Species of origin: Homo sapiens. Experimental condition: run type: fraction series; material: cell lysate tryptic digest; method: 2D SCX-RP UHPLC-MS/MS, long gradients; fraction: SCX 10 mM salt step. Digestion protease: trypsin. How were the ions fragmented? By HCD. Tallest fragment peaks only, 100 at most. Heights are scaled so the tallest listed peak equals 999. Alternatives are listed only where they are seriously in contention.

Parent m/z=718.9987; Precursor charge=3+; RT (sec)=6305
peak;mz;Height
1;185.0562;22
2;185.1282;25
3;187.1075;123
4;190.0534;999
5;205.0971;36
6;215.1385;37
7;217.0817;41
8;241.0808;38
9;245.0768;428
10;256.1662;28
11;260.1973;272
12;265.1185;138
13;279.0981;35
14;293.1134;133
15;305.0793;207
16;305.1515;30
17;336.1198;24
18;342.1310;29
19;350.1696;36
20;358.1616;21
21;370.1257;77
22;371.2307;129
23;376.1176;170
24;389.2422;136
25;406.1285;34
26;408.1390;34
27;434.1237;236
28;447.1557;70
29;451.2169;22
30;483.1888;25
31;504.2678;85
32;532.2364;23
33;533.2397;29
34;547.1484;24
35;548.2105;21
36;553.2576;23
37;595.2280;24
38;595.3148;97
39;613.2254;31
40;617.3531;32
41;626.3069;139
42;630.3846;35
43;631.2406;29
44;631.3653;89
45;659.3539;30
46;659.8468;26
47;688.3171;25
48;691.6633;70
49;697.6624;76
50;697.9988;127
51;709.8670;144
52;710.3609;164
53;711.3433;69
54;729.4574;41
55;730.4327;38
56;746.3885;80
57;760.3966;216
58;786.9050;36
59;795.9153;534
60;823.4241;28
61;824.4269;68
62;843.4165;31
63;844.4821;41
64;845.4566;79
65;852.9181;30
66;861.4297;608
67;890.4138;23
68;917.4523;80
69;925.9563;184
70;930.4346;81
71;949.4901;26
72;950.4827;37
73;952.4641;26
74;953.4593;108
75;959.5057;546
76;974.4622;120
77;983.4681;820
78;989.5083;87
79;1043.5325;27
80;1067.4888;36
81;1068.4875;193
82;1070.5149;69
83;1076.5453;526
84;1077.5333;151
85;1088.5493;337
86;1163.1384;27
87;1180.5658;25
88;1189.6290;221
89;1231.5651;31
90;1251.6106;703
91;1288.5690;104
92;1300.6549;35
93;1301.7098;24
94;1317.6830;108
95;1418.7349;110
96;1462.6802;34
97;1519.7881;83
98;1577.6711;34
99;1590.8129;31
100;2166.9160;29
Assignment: [+42.0106]-M[+15.9949]DEMATTQISKDELDELK 99%
Modifications: acetylation on the N-terminus and oxidation on M1; Formula: C88H147N21O37S2; Monoisotopic mass: 2153.9708 Da; Precursor mass error: +1.6 ppm; Intensity explained: 62%; Bonds covered: 16 of 17; Protein match: Plastin-3 (PLS3, P13797); Protein positions: 1-18; Taxon: Homo sapiens; Neutral mass: 2153.974 Da; Residues the ladder does not order: L17-K18
What each peak is:
| m/z | ion |
|---|---|
| 190.0534 | b1 |
| 217.0817 | int(DE-28) |
| 241.0808 | b2-64 |
| 245.0768 | int(DE) |
| 260.1973 | y2 |
| 305.0793 | b2 |
| 358.1616 | int(DEL) |
| 370.1257 | b3-64 |
| 371.2307 | y3-18 |
| 376.1176 | int(DEM) |
| 389.2422 | y3 |
| 406.1285 | a3 |
| 434.1237 | b3 |
| 447.1557 | int(DEMA) |
| 504.2678 | y4 |
| 547.1484 | b4-18 |
| 595.3148 | y10^2 |
| 617.3531 | y5 |
| 659.3539 | y11^2 |
| 697.6624 | parent-64^3 |
| 697.9988 | parent-64^3 iso1 |
| 709.8670 | y12^2 |
| 746.3885 | y6 |
| 760.3966 | y13^2 |
| 786.9050 | y14-18^2 |
| 795.9153 | y14^2 |
| 843.4165 | y7-18 |
| 852.9181 | y15-17^2 |
| 861.4297 | y7 |
| 917.4523 | y16-17^2 |
| 925.9563 | y16^2 |
| 974.4622 | y17-18^2 |
| 983.4681 | y17^2 |
| 989.5083 | y8 |
| 1076.5453 | y9 |
| 1189.6290 | y10 |
| 1300.6549 | y11-17 |
| 1317.6830 | y11 |
| 1418.7349 | y12 |
| 1519.7881 | y13 |
| 1590.8129 | y14 |